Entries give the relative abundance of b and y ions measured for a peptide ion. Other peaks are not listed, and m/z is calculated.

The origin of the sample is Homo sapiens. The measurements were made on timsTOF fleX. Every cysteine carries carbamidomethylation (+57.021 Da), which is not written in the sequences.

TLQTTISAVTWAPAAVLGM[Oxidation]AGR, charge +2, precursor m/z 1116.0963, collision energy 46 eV
790.424 7 y8
861.461 30 y9
915.515 30 b9
958.514 48 y10
1016.562 53 b10
1029.551 100 y11
1215.630 27 y12
1441.769 20 b14

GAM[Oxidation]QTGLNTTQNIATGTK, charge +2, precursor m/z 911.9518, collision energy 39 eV
789.356 40 b8
832.452 19 y8
933.500 45 y9
991.451 45 b10
1034.548 100 y10
1148.591 40 y11

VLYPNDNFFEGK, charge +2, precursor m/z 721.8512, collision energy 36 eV
480.245 18 y4
856.384 3 y7
970.427 25 y8
1067.479 100 y9
1230.543 10 y10

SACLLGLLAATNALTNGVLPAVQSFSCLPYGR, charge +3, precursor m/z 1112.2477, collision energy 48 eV
741.364 51 y13(2+)
828.465 26 b8
852.403 44 y7
899.502 36 b9
932.972 100 y17(2+)
970.539 28 b10
983.496 61 y18(2+)
999.472 41 y8
1086.504 28 y9
1214.562 13 y10